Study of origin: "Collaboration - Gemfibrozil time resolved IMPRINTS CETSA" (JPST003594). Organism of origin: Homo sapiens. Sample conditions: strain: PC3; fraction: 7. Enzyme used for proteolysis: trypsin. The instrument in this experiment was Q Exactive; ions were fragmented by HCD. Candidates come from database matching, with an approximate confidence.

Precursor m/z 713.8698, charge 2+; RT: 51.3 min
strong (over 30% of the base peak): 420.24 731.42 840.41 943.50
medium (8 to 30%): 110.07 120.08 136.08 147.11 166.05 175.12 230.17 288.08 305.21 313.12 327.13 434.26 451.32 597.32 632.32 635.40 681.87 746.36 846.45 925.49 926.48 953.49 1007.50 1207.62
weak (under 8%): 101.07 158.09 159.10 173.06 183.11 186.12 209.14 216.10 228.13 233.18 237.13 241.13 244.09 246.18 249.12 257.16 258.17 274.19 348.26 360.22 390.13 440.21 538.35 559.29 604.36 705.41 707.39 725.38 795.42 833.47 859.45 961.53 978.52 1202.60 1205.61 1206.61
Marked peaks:
  175.12 y1
  274.19 y2
  795.42 y6
  1007.50 y8
  420.24 b1
  632.32 b3
  746.36 b4
  859.45 b5
  158.09 y1-NH3
  257.16 y2-NH3
  731.42 y6-CH4SO
  846.45 y7-CH4SO
  943.50 y8-CH4SO
  681.87 precursor-CH4SO++
  327.13 int. PN[+0.9840]N
  440.21 int. PN[+0.9840]NL
  120.08 F immonium
  305.21 tag ion
Best candidate: [+304.2071]-DPN[+0.9840]NLFM[+15.9949]VR 98%
Precursor error: +0.2 ppm | Share of listed intensity explained: 48% | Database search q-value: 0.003 | From protein: 26S proteasome non-ATPase regulatory subunit 2 (PSMD2, Q13200) | Position in protein: 755-763 | Order not shown by the fragments: P2-N3, F6-M7